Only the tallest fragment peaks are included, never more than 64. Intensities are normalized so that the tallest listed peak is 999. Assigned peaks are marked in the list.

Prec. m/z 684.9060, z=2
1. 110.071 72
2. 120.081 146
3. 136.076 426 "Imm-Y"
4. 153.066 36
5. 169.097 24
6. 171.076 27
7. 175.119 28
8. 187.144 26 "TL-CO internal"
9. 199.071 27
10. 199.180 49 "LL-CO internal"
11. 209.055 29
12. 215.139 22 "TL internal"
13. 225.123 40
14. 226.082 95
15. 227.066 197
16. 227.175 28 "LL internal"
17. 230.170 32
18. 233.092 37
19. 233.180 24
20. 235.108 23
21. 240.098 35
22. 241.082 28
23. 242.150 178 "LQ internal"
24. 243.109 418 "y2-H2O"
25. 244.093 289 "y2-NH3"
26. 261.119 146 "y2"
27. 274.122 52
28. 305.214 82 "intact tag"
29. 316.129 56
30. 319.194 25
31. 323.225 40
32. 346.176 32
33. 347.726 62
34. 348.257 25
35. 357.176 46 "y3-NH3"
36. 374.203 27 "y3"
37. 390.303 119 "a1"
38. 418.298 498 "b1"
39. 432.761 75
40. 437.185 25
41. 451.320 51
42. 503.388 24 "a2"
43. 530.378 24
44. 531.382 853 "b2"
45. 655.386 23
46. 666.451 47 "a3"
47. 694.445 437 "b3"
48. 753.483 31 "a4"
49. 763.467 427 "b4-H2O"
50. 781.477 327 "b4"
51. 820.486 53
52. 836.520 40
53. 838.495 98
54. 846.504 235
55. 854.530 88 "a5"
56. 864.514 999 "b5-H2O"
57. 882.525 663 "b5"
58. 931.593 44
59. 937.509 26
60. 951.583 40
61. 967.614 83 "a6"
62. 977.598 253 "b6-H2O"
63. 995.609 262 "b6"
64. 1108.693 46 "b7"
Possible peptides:
1. (tmtpro)-IIYSTLLQN: very high, 99%
PTMs: a TMTpro tag on the N-terminus; Mass error: -0.8 ppm; Intensity explained: 78%; Cleavages seen: 7 of 8; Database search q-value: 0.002; Observed mass: 1367.797 Da; Residues whose order the peaks leave open: Q8-N9

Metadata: The analysed material came from Rattus norvegicus. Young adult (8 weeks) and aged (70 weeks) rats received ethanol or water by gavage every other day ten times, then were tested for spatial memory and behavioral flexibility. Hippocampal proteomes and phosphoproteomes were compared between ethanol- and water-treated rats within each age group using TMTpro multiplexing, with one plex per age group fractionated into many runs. Recorded for this sample: material: hippocampus; time: aged (70 weeks old at start); tmt mix: ethanol gavage and water gavage rats; fraction: 18. Proteolysis was carried out with trypsin. The data come from Q Exactive HF.